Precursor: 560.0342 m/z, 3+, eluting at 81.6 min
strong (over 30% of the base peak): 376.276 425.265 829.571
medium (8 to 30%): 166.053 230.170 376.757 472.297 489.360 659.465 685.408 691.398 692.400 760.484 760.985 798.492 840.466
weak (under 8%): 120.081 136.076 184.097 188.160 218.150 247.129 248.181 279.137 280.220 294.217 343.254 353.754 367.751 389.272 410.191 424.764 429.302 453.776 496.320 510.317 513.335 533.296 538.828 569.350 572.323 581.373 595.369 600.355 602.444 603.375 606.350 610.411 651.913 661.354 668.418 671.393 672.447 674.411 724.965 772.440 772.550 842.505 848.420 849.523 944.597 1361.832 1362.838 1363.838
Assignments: 376.276 is y1, 489.360 is y2, 602.444 is y3, 659.465 is y4, 772.550 is y5, 829.571 is y6, 944.597 is y7, 294.217 is b1++, 367.751 is b2++, 849.523 is b3, 425.265 is b3++, 453.776 is b4++, 510.317 is b5++, 538.828 is b6++, 595.369 is b7++, 651.913 is b8++, 120.081 is imm F, 230.170 is tag ion
Suggested sequence: (tmt)-K(tmt)FDGIGLIK(tmt)
Estimated confidence: 0.99
Close rivals: none close
Molecular formula: C71[13C]12H139N14[15N]3O18
Theoretical neutral mass: 1677.0798 Da
Error: +0.6 ppm
Matched intensity: 53%
Backbone bonds with an ion: 8 of 8
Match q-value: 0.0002
From protein: GH20802p (Dmel\CG2233, Q9W3L4)
Observed mass: 1677.081 Da
Order taken from the database: none

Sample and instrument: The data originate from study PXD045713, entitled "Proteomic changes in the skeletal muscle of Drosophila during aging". The sample comes from Drosophila melanogaster. Experimental condition: run type: fraction series; strain: w1118; material: thorax (skeletal muscle), male; mixed conditions: age 1 week and 8 weeks; fraction: 12. Digestion enzyme: trypsin. Instrument: Orbitrap Fusion, HCD.